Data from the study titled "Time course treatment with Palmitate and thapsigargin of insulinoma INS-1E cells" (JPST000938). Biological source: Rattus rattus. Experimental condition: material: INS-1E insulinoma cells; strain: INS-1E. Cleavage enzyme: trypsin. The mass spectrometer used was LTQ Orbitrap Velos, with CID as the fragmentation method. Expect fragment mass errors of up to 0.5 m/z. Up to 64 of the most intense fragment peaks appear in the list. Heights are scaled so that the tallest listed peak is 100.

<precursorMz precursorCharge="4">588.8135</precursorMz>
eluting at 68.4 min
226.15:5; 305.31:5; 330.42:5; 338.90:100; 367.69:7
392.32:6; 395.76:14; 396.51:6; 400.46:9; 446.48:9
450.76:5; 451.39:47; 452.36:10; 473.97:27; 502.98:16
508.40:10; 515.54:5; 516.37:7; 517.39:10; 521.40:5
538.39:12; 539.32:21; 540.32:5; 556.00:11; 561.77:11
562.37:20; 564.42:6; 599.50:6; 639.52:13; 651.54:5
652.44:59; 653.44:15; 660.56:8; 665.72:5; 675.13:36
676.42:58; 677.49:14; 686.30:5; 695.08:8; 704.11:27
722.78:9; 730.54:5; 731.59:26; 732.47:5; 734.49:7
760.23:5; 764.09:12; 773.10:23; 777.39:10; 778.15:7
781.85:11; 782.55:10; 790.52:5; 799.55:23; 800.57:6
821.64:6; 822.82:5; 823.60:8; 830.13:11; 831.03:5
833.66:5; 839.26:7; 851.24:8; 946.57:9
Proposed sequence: (itraq8)-SFIFM(ox)SEDALTNPQK(itraq8) (99%)
Chemical formula: C91[13C]14H166N24[15N]2O32S
Monoisotopic mass: 2351.2293 Da
Mass error: -1.9 ppm
Protein match: ARB2 cotranscriptional regulator A (Arb2a, A0A1W2Q630)
Position in protein: 135-149
Measured neutral mass: 2351.225 Da
Identified fragments:
y1 451.39
y1++ 226.15
y3 676.42
y3++ 338.90
y4 790.52
y4++ 395.76
y5++ 446.48
y6++ 502.98
y7++ 538.39
y9++ 660.56
y10++ 704.11
y11++ 777.39
y12++ 851.24
b1 392.32
b2 539.32
b3 652.44
b4 799.55
b4++ 400.46
b5 946.57
b5++ 473.97
b8++ 639.52
b9++ 675.13
b10++ 731.59
b11++ 781.85
y2-NH3 562.37
y10-H2O++ 695.08
b2-H2O 521.40
b11-H2O++ 773.10
b12-H2O++ 830.13
y1 iso1 452.36
b2 iso1 540.32
b3 iso1 653.44
y3 iso1 677.49
b4 iso1 800.57